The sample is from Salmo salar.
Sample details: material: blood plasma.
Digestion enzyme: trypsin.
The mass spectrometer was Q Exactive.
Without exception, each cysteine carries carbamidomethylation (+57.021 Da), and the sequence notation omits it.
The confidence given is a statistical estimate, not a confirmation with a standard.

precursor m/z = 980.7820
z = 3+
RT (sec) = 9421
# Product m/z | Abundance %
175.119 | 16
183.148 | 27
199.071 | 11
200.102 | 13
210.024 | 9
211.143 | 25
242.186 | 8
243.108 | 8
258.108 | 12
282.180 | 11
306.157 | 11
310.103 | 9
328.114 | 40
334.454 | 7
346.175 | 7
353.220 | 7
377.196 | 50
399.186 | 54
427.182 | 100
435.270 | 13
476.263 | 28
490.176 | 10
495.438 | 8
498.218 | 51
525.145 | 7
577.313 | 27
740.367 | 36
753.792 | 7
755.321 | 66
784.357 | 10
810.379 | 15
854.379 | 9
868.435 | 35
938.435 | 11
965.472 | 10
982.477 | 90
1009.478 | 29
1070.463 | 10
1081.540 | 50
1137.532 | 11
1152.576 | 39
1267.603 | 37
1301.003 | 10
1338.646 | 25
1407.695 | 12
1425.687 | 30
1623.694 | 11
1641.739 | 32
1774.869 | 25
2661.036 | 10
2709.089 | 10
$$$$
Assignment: [Gln->pyro-Glu]-QSEVAQEVNTMVSESADAVNQYTVAMR, 99%
Modified residues: cyclisation to pyroglutamate on the N-terminus
Error: -1.2 ppm
Explained intensity: 73%
Backbone bonds with an ion: 20 of 26
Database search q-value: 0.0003
Neutral mass: 2939.324 Da
Fragment matches:
175.12 → y1
306.16 → y2
377.20 → y3
476.26 → y4
577.31 → y5
740.37 → y6
868.44 → y7
982.48 → y8
1081.54 → y9
1152.58 → y10
1267.60 → y11
1338.65 → y12
1425.69 → y13
1641.74 → y15
199.07 → b2
328.11 → b3
427.18 → b4
498.22 → b5
755.32 → b7
854.38 → b8
310.10 → b3-18
399.19 → a4
200.10 → int AQ
243.11 → int NQ
258.11 → int QE